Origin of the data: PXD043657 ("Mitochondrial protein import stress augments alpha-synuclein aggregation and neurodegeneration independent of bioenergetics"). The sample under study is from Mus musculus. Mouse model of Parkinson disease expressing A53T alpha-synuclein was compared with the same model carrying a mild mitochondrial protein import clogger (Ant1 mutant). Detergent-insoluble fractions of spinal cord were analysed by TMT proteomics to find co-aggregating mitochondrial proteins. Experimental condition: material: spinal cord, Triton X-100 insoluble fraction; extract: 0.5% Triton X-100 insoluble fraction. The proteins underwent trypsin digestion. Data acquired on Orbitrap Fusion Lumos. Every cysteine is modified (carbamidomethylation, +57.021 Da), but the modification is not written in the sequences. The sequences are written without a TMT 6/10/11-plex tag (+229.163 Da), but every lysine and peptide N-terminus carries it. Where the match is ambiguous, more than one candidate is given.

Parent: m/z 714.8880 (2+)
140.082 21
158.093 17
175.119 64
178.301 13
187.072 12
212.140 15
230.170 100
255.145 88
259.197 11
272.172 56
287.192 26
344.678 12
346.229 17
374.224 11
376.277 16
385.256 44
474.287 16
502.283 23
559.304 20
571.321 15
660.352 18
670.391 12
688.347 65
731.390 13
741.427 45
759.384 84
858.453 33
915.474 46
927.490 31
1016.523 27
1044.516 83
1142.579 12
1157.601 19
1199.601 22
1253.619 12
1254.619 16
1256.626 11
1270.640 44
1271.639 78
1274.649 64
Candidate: GSQGEAVGELPR (99%)
PTMs: only the fixed ones
Molecular formula: C57[13C]4H102N17[15N]O21
Calculated mass: 1427.7571 Da
Precursor error: +3.0 ppm
Matched intensity: 76%
Backbone bonds with an ion: 11 of 11
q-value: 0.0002
Source protein: 2',3'-cyclic-nucleotide 3'-phosphodiesterase (Cnp, P16330)
Location: 357-368
Taxon: Mus musculus
Precursor neutral mass: 1427.761 Da
Specificity: one end was not made by the enzyme
Fragment matches: y1-NH3 = 158.093, y1 = 175.119, int. GE = 187.072, tag ion = 230.170, y2-NH3 = 255.145, a1 = 259.197, y2 = 272.172, b1 = 287.192, a2 = 346.229, b2 = 374.224, y3 = 385.256, a3 = 474.287, b3 = 502.283, b4 = 559.304, y5 = 571.321, a5 = 660.352, y6 = 670.391, b5 = 688.347, a6 = 731.390, y7 = 741.427, b6 = 759.384, b7 = 858.453, b8 = 915.474, y9 = 927.490, a9 = 1016.523, b9 = 1044.516, y11 = 1142.579, b10 = 1157.601